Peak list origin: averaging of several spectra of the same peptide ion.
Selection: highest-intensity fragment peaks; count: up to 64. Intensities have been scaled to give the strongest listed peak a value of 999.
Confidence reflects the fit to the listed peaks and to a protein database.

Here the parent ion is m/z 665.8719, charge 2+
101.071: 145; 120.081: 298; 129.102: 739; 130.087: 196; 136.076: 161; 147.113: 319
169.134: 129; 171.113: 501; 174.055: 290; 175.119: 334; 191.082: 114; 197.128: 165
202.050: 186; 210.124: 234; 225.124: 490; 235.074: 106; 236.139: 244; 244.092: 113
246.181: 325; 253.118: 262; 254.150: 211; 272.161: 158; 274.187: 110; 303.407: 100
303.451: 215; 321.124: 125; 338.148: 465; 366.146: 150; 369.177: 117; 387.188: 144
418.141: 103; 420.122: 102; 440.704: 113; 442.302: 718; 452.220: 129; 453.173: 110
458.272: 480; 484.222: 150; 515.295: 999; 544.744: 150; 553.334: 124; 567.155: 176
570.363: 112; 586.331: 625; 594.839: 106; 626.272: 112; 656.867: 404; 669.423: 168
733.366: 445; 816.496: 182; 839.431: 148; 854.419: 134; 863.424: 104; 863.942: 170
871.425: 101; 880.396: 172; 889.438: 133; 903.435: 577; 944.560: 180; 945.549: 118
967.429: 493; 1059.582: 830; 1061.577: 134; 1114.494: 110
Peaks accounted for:
* 147.113 = y1 +K
* 246.181 = y2 +V
* 442.302 = y4 +PV
* 570.363 = y5 +Q
* 669.423 = y6 +V
* 816.496 = y7 +F
* 944.560 = y8 +Q
* 1059.582 = y9 +D
* 272.161 = b2 +[Acetyl]-TK
* 387.188 = b3 +D
* 889.438 = b7
* 129.102 = y1-18
* 130.087 = y1-17
* 553.334 = y5-17
* 254.150 = b2-18
* 369.177 = b3-18
* 871.425 = b7-18
* 656.867 = prec-18^2+
* 101.071 = Q immonium
* 120.081 = F immonium
* 945.549 = y8 iso1
Match: [Acetyl]-TKDQFVQPVVK, uncertain; else TK[Acetyl]DQFVQPVVK, uncertain

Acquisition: Biological source: Escherichia coli. Fragmentation technique: HCD.